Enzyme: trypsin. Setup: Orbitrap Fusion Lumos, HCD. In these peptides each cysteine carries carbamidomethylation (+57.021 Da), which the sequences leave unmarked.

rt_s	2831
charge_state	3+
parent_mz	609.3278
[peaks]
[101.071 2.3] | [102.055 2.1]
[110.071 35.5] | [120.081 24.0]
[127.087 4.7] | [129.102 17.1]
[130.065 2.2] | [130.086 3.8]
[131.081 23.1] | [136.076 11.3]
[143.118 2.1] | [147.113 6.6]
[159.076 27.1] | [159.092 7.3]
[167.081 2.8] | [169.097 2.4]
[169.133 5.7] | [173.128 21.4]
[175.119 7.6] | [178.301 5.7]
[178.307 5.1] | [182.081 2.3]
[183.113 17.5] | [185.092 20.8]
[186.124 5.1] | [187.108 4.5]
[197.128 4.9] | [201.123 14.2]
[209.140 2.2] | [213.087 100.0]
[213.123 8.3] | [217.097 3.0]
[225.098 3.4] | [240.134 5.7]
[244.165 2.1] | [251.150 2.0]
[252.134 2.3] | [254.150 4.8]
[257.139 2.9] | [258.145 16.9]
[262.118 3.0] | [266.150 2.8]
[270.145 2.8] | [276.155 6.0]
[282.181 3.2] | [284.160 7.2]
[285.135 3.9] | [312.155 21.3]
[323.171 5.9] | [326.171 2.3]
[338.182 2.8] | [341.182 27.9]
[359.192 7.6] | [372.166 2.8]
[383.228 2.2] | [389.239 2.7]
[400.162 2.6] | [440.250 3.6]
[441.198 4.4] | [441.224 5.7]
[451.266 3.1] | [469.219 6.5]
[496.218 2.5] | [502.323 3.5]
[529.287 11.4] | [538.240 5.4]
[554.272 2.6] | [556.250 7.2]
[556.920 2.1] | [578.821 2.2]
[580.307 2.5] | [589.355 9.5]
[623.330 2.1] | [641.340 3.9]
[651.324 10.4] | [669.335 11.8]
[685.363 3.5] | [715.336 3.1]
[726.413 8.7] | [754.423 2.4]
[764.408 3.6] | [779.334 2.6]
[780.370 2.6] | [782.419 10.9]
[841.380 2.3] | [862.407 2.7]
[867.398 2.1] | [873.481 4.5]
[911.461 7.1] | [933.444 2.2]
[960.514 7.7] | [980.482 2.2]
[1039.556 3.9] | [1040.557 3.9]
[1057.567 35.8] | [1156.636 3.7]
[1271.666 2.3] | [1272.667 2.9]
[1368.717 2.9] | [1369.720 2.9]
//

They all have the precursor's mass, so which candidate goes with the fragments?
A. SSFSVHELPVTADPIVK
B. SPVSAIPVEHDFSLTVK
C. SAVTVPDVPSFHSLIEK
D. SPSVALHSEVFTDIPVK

Candidate C. b and y ions matched in the spectrum: 1 for A, 4 for B, 17 for C and 3 for D.

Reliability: near certain, 99%
Ion assignments: immonium E (102.055), immonium H (110.071), immonium F (120.081), y1-H2O (129.102), y1-NH3 (130.086), a2 (131.081), y1 (147.113), b2 (159.076), b3-H2O (240.134), b3 (258.145), internal VPS-H2O (266.150), y2 (276.155), internal VPS (284.160), internal VPD (312.155), internal HSL (338.182), b4-H2O (341.182), b4 (359.192), internal SFH (372.166), y3 (389.239), b5-H2O (440.250), internal HSLI (451.266), internal PSFH (469.219), y4 (502.323), y9^2 (529.287), internal PSFHS (556.250), y10^2 (578.821), y5 (589.355), internal PSFHSL (669.335), y6 (726.413), y7 (873.481), y8 (960.514), y9-H2O (1039.556), y9-H2O iso1 (1040.557), y9 (1057.567), y10 (1156.636), y11 (1271.666), y11 iso1 (1272.667), y12 (1368.717), y12 iso1 (1369.720)